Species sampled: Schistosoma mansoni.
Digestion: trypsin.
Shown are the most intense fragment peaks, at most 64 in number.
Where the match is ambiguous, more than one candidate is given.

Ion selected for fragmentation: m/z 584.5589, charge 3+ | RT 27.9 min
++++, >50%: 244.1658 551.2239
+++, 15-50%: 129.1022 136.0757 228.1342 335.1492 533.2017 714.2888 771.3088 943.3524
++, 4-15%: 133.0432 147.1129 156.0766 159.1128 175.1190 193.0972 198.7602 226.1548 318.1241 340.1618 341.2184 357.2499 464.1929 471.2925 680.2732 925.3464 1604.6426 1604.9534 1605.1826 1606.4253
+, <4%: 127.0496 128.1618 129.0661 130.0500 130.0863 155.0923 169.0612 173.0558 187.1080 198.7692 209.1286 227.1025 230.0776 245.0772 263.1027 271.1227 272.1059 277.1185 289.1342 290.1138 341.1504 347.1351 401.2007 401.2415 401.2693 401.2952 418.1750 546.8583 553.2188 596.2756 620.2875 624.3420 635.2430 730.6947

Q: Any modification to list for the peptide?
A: Yes, this peptide has carbamidomethylation on C1 and carbamidomethylation on C13.

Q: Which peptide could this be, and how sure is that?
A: C[+57.0215]KEDFEGDGYSEC[+57.0215]R
Est. probability: 99%

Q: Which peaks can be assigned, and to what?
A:
133.0432: a1+
136.0757: Y immonium
173.0558: internal GD
175.1190: y1+
230.0776: internal GDG
245.0772: internal ED
263.1027: internal DF
271.1227: b2-H2O+
272.1059: b2-NH3+
277.1185: internal FE
289.1342: b2+
318.1241: y2-NH3+
335.1492: y2+
418.1750: b3+
464.1929: y3+
533.2017: b4+
551.2239: y4+
680.2732: b5+
714.2888: y5+
771.3088: y6+
925.3464: y8-H2O+
943.3524: y8+

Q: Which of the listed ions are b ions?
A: b2, b3, b4 and b5.

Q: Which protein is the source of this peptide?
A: Egf-like domain protein (A0A5K4ESR8), residues 1455 to 1468 (not unique: other genes encoding it, 2).

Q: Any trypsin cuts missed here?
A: 1, C-terminal to K2.